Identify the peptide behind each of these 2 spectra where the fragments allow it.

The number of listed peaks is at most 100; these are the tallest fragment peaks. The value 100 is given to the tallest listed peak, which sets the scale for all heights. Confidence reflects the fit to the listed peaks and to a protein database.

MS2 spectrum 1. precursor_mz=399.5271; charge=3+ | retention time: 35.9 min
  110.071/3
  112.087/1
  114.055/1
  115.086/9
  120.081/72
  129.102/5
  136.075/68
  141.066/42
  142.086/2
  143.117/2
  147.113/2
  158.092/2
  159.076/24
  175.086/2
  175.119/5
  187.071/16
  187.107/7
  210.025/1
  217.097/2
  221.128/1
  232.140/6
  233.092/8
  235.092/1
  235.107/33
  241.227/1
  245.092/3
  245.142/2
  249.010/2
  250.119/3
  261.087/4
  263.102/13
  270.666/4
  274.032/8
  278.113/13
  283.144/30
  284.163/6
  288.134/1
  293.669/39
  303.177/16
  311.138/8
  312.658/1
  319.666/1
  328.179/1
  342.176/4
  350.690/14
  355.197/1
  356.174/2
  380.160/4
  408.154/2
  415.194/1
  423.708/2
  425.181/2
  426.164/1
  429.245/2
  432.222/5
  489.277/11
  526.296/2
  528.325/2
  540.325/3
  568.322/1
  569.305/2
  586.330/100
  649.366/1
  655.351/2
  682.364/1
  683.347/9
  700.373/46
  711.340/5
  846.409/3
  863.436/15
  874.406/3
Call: ADFYNPK[Carboxymethyl]AGR, likely, 75%
Measured neutral mass: 1195.559 Da
Peak labels:
* 175.12 = y1
* 232.14 = y2
* 303.18 = y3
* 489.28 = y4
* 245.14 = y4^2
* 586.33 = y5
* 293.67 = y5^2
* 700.37 = y6
* 350.69 = y6^2
* 863.44 = y7
* 432.22 = y7^2
* 187.07 = b2
* 158.09 = y1-17
* 569.31 = y5-17
* 683.35 = y6-17
* 342.18 = y6-17^2
* 846.41 = y7-17
* 423.71 = y7-17^2
* 159.08 = a2
* 235.11 = int(DF-28)
* 250.12 = int(YN-28)
* 263.10 = int(DF)
* 278.11 = int(YN)
* 283.14 = int(FY-28)
* 311.14 = int(FY)
* 355.20 = int(PK[Carboxymethyl]A)
* 425.18 = int(FYN)
* 426.16 = int(DFY)
* 112.09 = immonium R-17
* 120.08 = immonium F
* 136.08 = immonium Y

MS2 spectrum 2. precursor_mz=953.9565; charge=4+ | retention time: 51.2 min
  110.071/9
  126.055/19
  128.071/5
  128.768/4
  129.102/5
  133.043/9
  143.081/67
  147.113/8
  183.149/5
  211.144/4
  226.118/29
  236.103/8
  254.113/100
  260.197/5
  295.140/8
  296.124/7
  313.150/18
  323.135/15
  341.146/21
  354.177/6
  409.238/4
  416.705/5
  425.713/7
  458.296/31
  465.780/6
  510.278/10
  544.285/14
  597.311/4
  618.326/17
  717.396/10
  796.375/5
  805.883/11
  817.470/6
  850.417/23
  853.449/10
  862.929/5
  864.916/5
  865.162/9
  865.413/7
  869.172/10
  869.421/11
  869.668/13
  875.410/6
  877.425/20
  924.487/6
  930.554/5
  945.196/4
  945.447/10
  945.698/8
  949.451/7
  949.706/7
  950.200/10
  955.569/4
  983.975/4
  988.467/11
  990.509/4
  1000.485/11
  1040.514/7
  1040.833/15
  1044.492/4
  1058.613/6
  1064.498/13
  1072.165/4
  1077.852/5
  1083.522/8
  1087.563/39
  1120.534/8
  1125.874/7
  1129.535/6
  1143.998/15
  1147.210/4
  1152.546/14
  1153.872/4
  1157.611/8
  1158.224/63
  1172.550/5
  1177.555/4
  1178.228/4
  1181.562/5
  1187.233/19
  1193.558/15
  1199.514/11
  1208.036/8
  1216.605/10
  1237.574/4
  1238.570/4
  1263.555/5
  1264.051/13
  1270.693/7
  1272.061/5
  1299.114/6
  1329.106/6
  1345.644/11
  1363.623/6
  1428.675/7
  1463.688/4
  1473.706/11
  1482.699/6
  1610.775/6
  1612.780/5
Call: [Formyl]-PQSPQQRPPLLQQC[Carbamidomethyl]C[Carbamidomethyl]NELHQEEPLC[Carbamidomethyl]VC[Carbamidomethyl]PTLK, likely, 65% / PQS[Formyl]PQQRPPLLQQC[Carbamidomethyl]C[Carbamidomethyl]NELHQEEPLC[Carbamidomethyl]VC[Carbamidomethyl]PTLK, long shot, 10%
Measured neutral mass: 3811.797 Da
Peak labels under the best match:
* 147.11 = y1
* 260.20 = y2
* 458.30 = y4
* 618.33 = y5
* 717.40 = y6
* 877.43 = y7
* 990.51 = y8
* 1087.56 = y9
* 544.29 = y9^2
* 1216.61 = y10
* 1345.64 = y11
* 1473.71 = y12
* 1610.78 = y13
* 805.88 = y13^2
* 983.98 = y16^2
* 1144.00 = y18^2
* 1208.04 = y19^2
* 1272.06 = y20^2
* 988.47 = y24^3
* 1125.87 = y27^3
* 1158.22 = y28^3
* 1187.23 = y29^3
* 126.06 = b1
* 254.11 = b2
* 341.15 = b3
* 850.42 = b7
* 425.71 = b7^2
* 1157.61 = b10
* 1270.69 = b11
* 1299.11 = b21^2
* 1363.62 = b22^2
* 129.10 = y1-18
* 1199.51 = y19-17^2
* 1263.56 = y20-17^2
* 236.10 = b2-18
* 323.14 = b3-18
* 416.71 = b7-18^2
* 226.12 = a2
* 313.15 = a3
* 949.45 = p-18^4
* 949.71 = p-17^4
* 183.15 = int(PL-28)
* 211.14 = int(PL)
* 354.18 = int(PQQ)
* 510.28 = int(PQQR)
* 110.07 = immonium H
* 133.04 = immonium C(cam)
* 1264.05 = y20-17^2 isotope

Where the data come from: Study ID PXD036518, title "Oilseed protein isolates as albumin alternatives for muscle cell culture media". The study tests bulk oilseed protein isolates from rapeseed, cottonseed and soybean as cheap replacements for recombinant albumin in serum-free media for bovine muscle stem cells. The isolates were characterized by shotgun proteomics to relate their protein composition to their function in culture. Digestion enzyme: trypsin. For these measurements the instrument was Orbitrap Exploris 480 and fragmentation was done by HCD.